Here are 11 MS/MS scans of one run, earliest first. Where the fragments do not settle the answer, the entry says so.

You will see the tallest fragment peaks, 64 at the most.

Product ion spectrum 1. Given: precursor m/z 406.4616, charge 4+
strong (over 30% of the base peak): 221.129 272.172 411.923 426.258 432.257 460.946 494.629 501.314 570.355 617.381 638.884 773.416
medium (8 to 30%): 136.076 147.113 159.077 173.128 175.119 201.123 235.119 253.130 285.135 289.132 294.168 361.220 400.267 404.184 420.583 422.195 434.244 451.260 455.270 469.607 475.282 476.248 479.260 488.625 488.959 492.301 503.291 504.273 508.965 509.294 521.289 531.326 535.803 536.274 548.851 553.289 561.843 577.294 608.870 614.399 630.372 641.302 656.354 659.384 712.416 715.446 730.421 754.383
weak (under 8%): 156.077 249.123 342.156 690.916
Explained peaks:
147.113	y1
479.260	y9++
535.803	y10++
285.135	b2
422.195	b3
201.123	y2-NH3
404.184	b3-H2O
Suggested sequence: FHHMLSGRPQDVAK
ID confidence: highly likely
Alternatives: n/a
Precursor mass error: +1.6 ppm
Residues whose order the peaks leave open: F1-H2, S6-A13
Probable co-eluting peptide: FGM(+15.99)HAQVGTVR, 3+, precursor 406.87. Ions: y1 175.119, y4 432.257, y5 531.326, y6 659.384, y7 730.421

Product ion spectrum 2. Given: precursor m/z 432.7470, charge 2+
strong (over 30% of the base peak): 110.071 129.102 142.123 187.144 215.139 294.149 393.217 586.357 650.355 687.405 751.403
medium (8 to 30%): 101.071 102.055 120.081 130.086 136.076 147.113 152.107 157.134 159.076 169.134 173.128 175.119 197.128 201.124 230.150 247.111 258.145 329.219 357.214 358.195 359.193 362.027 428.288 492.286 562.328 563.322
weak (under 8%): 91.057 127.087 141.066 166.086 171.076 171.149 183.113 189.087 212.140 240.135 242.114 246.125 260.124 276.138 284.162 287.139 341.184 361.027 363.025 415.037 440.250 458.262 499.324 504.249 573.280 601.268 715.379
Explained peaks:
147.113	y1
294.149	y2
393.217	y3
492.286	y4
563.322	y5
650.355	y6
751.403	y7
215.139	b2
129.102	y1-H2O
130.086	y1-NH3
230.150	y2-CH4SO
276.138	y2-H2O
329.219	y3-CH4SO
428.288	y4-CH4SO
499.324	y5-CH4SO
586.357	y6-CH4SO
687.405	y7-CH4SO
197.128	b2-H2O
284.162	b3-H2O
187.144	a2
141.066	internal SA-H2O
159.076	internal SA
171.076	internal TS-H2O
189.087	internal TS
240.135	internal SAV-H2O
242.114	internal TSA-H2O
247.111	internal VM(+15.99)
258.145	internal SAV
260.124	internal TSA
357.214	internal SAVV
359.193	internal TSAV
Suggested sequence: ITSAVVM(+15.99)K
ID confidence: almost certain
Alternatives: n/a
Precursor mass error: +0.9 ppm
Residues whose order the peaks leave open: none

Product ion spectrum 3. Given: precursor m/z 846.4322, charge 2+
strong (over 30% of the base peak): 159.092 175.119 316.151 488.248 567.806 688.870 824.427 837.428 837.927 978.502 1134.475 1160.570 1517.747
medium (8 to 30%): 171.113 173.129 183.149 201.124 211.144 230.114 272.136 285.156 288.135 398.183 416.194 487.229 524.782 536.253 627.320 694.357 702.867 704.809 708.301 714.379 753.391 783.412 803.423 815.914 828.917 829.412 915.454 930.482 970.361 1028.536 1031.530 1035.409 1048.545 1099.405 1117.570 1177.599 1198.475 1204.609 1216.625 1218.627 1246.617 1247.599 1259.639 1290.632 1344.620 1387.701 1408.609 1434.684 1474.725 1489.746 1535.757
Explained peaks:
175.119	y1
488.248	y4
524.782	y9++
1177.599	y10
702.867	y12++
753.391	y13++
288.135	b2
416.194	b3
1204.609	b10
1517.747	b13
627.320	y5-NH3
783.412	y7-NH3
930.482	y8-NH3
1031.530	y9-NH3
1160.570	y10-NH3
1259.639	y11-NH3
1387.701	y12-NH3
694.357	y12-NH3++
398.183	b3-H2O
1489.746	a13
837.428	prec-H2O++
230.114	internal TQ
159.092	immonium W
837.927	prec-H2O++ isotope
Suggested sequence: WTQVETFGVRPSER
ID confidence: almost certain
Alternatives: n/a
Precursor mass error: +4.2 ppm
Residues whose order the peaks leave open: T6-R10, P11-E13

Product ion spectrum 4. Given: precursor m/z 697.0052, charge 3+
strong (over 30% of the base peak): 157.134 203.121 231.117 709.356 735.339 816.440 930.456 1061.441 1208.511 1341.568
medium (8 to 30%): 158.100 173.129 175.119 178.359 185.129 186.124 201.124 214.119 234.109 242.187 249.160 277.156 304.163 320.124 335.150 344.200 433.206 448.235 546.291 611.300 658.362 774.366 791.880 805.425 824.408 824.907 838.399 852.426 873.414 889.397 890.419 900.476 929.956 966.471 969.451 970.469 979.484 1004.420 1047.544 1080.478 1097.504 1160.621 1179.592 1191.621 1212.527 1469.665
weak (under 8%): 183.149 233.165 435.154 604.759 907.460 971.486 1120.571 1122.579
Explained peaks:
175.119	y1
304.163	y2
433.206	y3
546.291	y4
709.356	y5
838.399	y6
969.451	y7
1097.504	y8
1212.527	y9
1341.568	y10
1469.665	y11
735.339	y11++
791.880	y12++
873.414	y13++
929.956	y14++
979.484	y15++
231.117	b2
344.200	b3
1120.571	b9
1080.478	y8-NH3
970.469	y15-H2O++
203.121	a2
242.187	internal LK
249.160	internal LY-CO
277.156	internal LY
930.456	y14++ isotope
Suggested sequence: MVLYLKEDQMEYIEER
ID confidence: about even
Alternatives: MVLYLKEDQMEYLEER - about even

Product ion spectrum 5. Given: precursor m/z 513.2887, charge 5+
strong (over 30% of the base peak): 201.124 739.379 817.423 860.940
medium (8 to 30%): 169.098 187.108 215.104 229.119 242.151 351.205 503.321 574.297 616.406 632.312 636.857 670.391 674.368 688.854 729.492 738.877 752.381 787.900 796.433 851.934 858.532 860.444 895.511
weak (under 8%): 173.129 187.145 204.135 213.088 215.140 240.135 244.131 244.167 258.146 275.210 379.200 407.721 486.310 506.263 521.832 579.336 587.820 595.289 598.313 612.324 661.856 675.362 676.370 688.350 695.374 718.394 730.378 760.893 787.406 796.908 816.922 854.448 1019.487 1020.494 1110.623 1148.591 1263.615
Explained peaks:
275.210	y2
503.321	y4
616.406	y5
729.492	y6
858.532	y7
486.310	y8++
521.832	y9++
636.857	y11++
760.893	b14++
674.368	b6-NH3
587.820	b11-NH3++
752.381	b14-NH3++
787.406	b15-H2O++
787.900	b15-NH3++
Suggested sequence: QNLHVVKPSTSVDDALELLVEKK
ID confidence: highly likely
Alternatives: n/a
Precursor mass error: +0.3 ppm
Residues whose order the peaks leave open: Q1-V12, V20-E21

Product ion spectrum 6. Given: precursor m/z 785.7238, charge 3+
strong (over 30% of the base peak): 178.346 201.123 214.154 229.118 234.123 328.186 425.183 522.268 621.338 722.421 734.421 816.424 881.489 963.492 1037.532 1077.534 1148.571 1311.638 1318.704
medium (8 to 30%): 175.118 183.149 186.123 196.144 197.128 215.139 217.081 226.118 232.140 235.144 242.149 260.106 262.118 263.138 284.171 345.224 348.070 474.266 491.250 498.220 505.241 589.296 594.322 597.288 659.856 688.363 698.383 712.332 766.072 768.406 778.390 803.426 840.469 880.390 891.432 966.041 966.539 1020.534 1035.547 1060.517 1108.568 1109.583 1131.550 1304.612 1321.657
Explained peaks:
284.171	y2
722.421	y6
1037.532	y9
1108.568	y10
1318.704	y12
659.856	y12++
229.118	b2
328.186	b3
491.250	b4
963.492	y8-NH3
201.123	a2
242.149	internal LAG
597.288	internal PLAGEE
Suggested sequence: DIVYMQSAEPLAGEEPEVLHK
ID confidence: highly likely
Alternatives: n/a
Precursor mass error: +1.3 ppm
Residues whose order the peaks leave open: D1-I2, M5-E9, P10-L11, G13-E15, P16-L19, H20-K21

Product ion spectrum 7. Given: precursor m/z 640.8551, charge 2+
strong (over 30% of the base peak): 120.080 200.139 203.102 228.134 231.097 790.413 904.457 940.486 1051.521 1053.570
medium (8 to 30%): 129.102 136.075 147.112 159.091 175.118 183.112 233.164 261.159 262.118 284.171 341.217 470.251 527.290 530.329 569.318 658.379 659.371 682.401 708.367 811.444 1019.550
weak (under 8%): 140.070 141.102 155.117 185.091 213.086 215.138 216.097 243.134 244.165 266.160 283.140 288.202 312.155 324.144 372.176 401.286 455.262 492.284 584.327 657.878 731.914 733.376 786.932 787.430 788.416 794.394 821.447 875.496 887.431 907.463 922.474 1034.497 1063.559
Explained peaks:
147.112	y1
284.171	y2
470.251	y3
569.318	y4
682.401	y5
940.486	y7
1053.570	y8
527.290	y8++
228.134	b2
341.217	b3
129.102	y1-H2O
266.160	y2-H2O
922.474	y7-H2O
200.139	a2
372.176	internal LEE
159.091	immonium W
Suggested sequence: NILEEIVWHK
ID confidence: almost certain
Alternatives: n/a
Precursor mass error: +2.5 ppm
Residues whose order the peaks leave open: N1-I2
Probable co-eluting peptide: TEFNMEEILR, 2+, precursor 641.31. Ions: y1 175.118, b2 231.097, y2 288.202, y3 401.286, y4 530.329, y5 659.371, y6 790.413, y7 904.457, y8 1051.521

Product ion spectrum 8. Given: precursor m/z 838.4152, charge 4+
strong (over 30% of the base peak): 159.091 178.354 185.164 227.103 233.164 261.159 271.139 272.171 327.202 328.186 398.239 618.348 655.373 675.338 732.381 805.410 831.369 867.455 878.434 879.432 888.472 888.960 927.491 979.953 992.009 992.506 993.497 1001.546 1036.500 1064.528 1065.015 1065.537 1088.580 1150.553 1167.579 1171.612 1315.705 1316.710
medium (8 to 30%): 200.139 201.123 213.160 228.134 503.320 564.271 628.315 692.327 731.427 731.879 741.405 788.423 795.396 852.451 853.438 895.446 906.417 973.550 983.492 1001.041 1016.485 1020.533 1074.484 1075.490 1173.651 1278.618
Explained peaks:
503.320	y4
618.348	y5
731.427	y6
973.550	y8
1173.651	y10
927.491	y16++
992.009	y17++
1065.537	y18++
1167.579	y20++
831.369	b7
1074.484	b9
983.492	y17-NH3++
159.091	immonium W
992.506	y17++ isotope
1075.490	b9 isotope
Suggested sequence: IKDAC(+57.02)ENWGFFEC(+57.02)VNHGISLELLDKVEK
ID confidence: highly likely
Alternatives: n/a
Precursor mass error: +6.1 ppm
Protein's organism: Arabidopsis thaliana
Residues whose order the peaks leave open: I1-N7, C13-I18, S19-L20, E21-L22, K25-K28

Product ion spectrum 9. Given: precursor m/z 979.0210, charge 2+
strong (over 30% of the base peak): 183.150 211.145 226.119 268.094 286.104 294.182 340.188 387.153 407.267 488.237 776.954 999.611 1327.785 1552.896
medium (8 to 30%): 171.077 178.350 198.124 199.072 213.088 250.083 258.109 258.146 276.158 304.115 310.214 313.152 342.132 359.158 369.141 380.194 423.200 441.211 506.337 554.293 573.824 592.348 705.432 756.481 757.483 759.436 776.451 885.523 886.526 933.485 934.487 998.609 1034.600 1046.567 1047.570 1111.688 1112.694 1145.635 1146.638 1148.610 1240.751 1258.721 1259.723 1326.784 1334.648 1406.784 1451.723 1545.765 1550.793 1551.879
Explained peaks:
506.337	y4
1334.648	y11
310.214	b3
1451.723	b13
Suggested sequence: VPLVTLGYENSYDIFVK
ID confidence: about even
Alternatives: n/a

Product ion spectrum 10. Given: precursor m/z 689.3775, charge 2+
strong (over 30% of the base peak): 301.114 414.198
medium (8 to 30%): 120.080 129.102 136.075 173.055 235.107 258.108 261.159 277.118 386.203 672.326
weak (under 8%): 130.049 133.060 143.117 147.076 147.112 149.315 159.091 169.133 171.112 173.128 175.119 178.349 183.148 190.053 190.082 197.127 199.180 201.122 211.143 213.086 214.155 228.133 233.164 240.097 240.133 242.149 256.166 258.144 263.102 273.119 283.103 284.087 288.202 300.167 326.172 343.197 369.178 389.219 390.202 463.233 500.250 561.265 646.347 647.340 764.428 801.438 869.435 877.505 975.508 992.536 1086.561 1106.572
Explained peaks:
175.119	y1
288.202	y2
764.428	y6
877.505	y7
992.536	y8
1106.572	y9
386.203	b4
975.508	y8-NH3
369.178	b4-NH3
120.080	immonium F
Suggested sequence: ASLNDLSELFLR
ID confidence: more likely than not
Alternatives: n/a

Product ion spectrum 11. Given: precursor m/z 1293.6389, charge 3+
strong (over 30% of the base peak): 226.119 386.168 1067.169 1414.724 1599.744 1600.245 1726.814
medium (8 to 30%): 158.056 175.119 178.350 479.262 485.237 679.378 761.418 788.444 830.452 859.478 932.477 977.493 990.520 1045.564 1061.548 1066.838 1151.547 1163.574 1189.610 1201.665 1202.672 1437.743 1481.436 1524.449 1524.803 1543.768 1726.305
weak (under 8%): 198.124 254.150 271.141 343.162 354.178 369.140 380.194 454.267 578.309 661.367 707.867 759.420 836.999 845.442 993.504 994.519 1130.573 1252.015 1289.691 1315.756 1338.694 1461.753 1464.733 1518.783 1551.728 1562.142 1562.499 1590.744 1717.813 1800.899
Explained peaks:
175.119	y1
578.309	y6
788.444	y8
859.478	y9
990.520	y10
1061.548	y11
1189.610	y12
1414.724	y14
707.867	y14++
1543.768	y15
1800.899	y18
1130.573	b10
977.493	y20-NH3++
354.178	internal PQQ
Suggested sequence: VDKETLEMLASLGMSDTSGISAVEPQQAMAPIAAFGGR
ID confidence: highly likely
Alternatives: n/a
Precursor mass error: +1.3 ppm
Protein's organism: Arabidopsis thaliana
Residues whose order the peaks leave open: V1-A10, S11-I20, S21-V23, P25-Q26, P31-I32, A33-G37

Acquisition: Organism of origin: Arabidopsis thaliana. Sample conditions: material: whole seedlings; time: 11 days old. Enzyme used for proteolysis: trypsin. Peptides were fragmented with HCD and the spectra were recorded on Orbitrap Fusion Lumos.